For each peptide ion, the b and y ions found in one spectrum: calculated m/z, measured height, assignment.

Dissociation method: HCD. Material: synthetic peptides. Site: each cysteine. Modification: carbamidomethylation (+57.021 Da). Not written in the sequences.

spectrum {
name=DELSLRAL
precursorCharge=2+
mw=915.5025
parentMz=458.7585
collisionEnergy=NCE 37
m/z (Th)	relative abundance	annotation
132.102	30	y1+
203.139	20	y2+
245.077	390	b2+
358.161	10	b3+
359.240	120	y3+
472.324	190	y4+
559.356	999	y5+
672.440	579	y6+
714.378	10	b6+
}

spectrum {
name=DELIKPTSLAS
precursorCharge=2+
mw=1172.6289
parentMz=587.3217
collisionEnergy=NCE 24
m/z (Th)	relative abundance	annotation
106.050	220	y1+
177.087	789	y2+
245.077	999	b2+
290.171	30	y3+
358.161	959	b3+
377.203	20	y4+
399.224	30	b7++
442.740	90	b8++
465.287	90	y9++
471.245	450	b4+
499.282	340	b9++
534.800	280	b10++
575.304	170	y6+
703.398	589	y7+
797.440	40	b7+
816.483	440	y8+
884.472	529	b8+
929.567	250	y9+
997.556	839	b9+
1068.594	80	b10+
}

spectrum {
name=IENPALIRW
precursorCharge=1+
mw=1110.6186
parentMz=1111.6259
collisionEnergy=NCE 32
m/z (Th)	relative abundance	annotation
243.134	70	b2+
357.177	220	b3+
361.198	120	y2+
454.230	100	b4+
474.282	80	y3+
525.267	509	b5+
638.351	490	b6+
751.435	150	b7+
755.456	350	y6+
869.499	999	y7+
907.536	380	b8+
}

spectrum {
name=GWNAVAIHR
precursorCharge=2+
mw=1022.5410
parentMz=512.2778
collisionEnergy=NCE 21
m/z (Th)	relative abundance	annotation
175.119	180	y1+
244.108	669	b2+
312.178	250	y2+
358.151	350	b3+
390.727	569	y7++
425.262	270	y3+
429.188	559	b4+
483.767	80	y8++
496.299	999	y4+
528.257	270	b5+
595.367	819	y5+
599.294	130	b6+
666.405	500	y6+
712.378	40	b7+
780.448	839	y7+
849.437	110	b8+
}

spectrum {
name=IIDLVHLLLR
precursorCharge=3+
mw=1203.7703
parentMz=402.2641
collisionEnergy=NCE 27
m/z (Th)	relative abundance	annotation
175.119	100	y1+
227.175	90	b2+
288.203	60	y2+
326.219	629	y5++
342.202	170	b3+
375.753	270	y6++
401.287	200	y3+
432.295	210	y7++
489.808	999	y8++
514.371	420	y4+
546.350	569	y9++
651.430	749	y5+
691.414	50	b6+
750.498	260	y6+
804.498	30	b7+
863.583	60	y7+
917.582	10	b8+
978.609	60	y8+
}

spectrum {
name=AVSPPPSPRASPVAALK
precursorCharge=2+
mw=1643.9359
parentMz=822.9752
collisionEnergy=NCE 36
m/z (Th)	relative abundance	annotation
147.113	719	y1+
171.113	509	b2+
258.145	290	b3+
260.197	559	y2+
331.234	270	y3+
355.198	60	b4+
402.271	190	y4+
445.248	130	b9++
480.767	360	b10++
572.809	270	b12++
597.354	100	y12++
598.392	60	y6+
645.880	729	y13++
657.862	60	b14++
693.380	50	b15++
694.406	699	y14++
737.922	260	y15++
889.489	110	b9+
960.526	230	b10+
1009.615	120	y10+
1047.558	110	b11+
1096.647	110	y11+
1193.700	639	y12+
1243.679	90	b13+
1290.753	999	y13+
1314.716	160	b14+
1385.754	360	b15+
1387.806	300	y14+
1474.838	140	y15+
1498.838	110	b16+
}

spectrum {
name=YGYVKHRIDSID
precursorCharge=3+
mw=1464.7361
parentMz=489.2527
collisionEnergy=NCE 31
m/z (Th)	relative abundance	annotation
134.045	659	y1+
221.092	170	b2+
247.129	20	y2+
384.155	260	b3+
428.220	20	y7++
452.743	60	b7++
483.224	40	b4+
492.267	40	y8++
509.285	20	b8++
541.801	40	y9++
566.799	430	b9++
610.315	999	b10++
611.319	130	b5+
623.333	70	y10++
651.844	310	y11++
666.857	160	b11++
718.373	40	y6+
855.432	110	y7+
983.527	60	y8+
1082.595	20	y9+
1132.590	20	b9+
1219.622	30	b10+
}

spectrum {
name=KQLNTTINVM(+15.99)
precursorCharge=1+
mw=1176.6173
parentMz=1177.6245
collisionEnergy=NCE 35
m/z (Th)	relative abundance	annotation
166.053	260	y1+
257.161	230	b2+
265.122	240	y2+
370.245	500	b3+
379.165	220	y3+
484.288	290	b4+
492.249	90	y4+
585.336	430	b5+
686.383	669	b6+
799.467	999	b7+
913.510	679	b8+
1012.579	589	b9+
}

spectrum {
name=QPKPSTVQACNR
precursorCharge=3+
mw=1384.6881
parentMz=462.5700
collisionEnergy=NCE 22
m/z (Th)	relative abundance	annotation
175.119	20	y1+
225.100	20	y3++
260.618	70	y4++
289.162	50	y2+
324.648	240	y5++
369.711	60	b7++
374.182	80	y6++
433.740	30	b8++
449.193	300	y3+
520.230	809	y4+
580.796	20	y10++
629.322	30	y11++
639.346	50	b6+
648.288	999	y5+
738.414	50	b7+
747.357	30	y6+
}

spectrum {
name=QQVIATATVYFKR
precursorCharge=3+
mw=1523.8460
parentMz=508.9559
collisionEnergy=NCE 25
m/z (Th)	relative abundance	annotation
175.119	50	y1+
257.124	60	b2+
303.214	30	y2+
307.176	70	y4++
356.193	20	b3+
356.711	50	y5++
442.753	100	y7++
450.282	70	y3+
493.277	280	y8++
528.795	999	y9++
585.338	669	y10++
613.346	270	y4+
634.872	420	y11++
641.362	20	b6+
698.901	10	y12++
712.414	140	y5+
813.446	110	b8+
884.499	60	y7+
985.547	40	y8+
1056.584	60	y9+
}